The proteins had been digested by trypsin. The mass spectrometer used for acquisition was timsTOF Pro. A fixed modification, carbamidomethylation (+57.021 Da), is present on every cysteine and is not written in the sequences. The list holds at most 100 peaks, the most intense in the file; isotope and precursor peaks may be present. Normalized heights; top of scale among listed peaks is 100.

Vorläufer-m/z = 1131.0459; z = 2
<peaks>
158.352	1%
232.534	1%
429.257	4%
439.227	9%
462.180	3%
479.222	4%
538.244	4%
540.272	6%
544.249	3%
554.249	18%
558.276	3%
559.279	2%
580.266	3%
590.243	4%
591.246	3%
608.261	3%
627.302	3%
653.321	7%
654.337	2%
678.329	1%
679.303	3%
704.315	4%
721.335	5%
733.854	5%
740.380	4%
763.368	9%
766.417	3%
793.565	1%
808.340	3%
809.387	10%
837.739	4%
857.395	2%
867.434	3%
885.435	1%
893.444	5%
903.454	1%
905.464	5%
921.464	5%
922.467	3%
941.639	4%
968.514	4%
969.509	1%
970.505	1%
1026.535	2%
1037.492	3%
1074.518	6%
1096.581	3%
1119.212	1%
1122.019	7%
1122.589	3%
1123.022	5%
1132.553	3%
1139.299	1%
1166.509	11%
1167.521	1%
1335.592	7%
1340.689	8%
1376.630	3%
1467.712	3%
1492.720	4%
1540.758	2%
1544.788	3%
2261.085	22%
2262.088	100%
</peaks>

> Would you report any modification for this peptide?
Yes, report deamidation on N17.

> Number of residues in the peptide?
Length: 20 residues.

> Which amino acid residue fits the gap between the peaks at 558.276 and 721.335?
The observed gap, 163.059, agrees with the residue mass of tyrosine (Y), 163.063.

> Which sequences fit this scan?
IDDLTYSIDEAGTTIVN(deam)TYR
Match confidence: 95%
Other possibilities: nothing close

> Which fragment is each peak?
439.227 y3 | 554.249 y4 | 653.321 y5 | 766.417 y6 | 968.514 y8 | 1096.581 y10 | 1540.758 y14 | 1074.518 y19²⁺ | 558.276 b5 | 721.335 b6 | 921.464 b8 | 540.272 b5-H2O | 903.454 b8-H2O | 1376.630 b13-H2O | 1122.019 p-H2O²⁺ | 2261.085 p | 559.279 b5 isotope | 922.467 b8 isotope | 969.509 y8 isotope

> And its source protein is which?
Outer membrane transport energization protein ExbB (SAMN05444388_11113, A0A1M5T6X2), residues 247 to 266 (other genes whose proteins hold it: 1).

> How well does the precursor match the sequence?
The m/z should be 1131.0446 in theory, so the error is +1.1 ppm.